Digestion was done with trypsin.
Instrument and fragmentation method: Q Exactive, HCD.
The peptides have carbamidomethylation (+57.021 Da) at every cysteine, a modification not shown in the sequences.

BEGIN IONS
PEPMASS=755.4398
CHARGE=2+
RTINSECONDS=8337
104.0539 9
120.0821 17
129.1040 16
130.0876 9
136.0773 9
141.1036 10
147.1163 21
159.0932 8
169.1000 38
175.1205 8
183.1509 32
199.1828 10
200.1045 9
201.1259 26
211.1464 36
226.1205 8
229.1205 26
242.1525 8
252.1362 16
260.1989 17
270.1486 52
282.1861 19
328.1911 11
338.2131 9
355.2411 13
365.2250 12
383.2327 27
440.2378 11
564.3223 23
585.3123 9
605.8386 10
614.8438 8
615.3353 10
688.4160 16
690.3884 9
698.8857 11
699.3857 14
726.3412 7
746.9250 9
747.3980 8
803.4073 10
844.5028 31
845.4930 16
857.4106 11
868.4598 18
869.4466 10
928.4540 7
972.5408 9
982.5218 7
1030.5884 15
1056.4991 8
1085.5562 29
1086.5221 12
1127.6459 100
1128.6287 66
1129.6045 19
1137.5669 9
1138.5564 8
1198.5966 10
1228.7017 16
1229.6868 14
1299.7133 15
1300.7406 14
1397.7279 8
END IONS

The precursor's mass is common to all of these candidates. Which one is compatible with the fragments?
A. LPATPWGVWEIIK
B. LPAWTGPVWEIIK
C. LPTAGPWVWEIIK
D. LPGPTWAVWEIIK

A - LPATPWGVWEIIK. The b and y ion matches total 13 for A, 8 for B, 9 for C and 7 for D.

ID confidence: 0.99
Identified fragments: y1-H2O (129.10), y1-NH3 (130.09), y1 (147.12), immonium W (159.09), a2 (183.15), b2 (211.15), PAT-H2O internal (252.14), y2 (260.20), PAT internal (270.15), b3 (282.19), b4-H2O (365.23), b4 (383.23), y9²⁺ (564.32), y10-H2O²⁺ (605.84), y10²⁺ (614.84), y5 (688.42), y12-NH3²⁺ (690.39), y12²⁺ (698.89), y12²⁺ 13C (699.39), prec-NH3²⁺ (746.93), y7 (844.50), y8 (1030.59), y9 (1127.65), b10 (1137.57), y10 (1228.70), y11 (1299.71)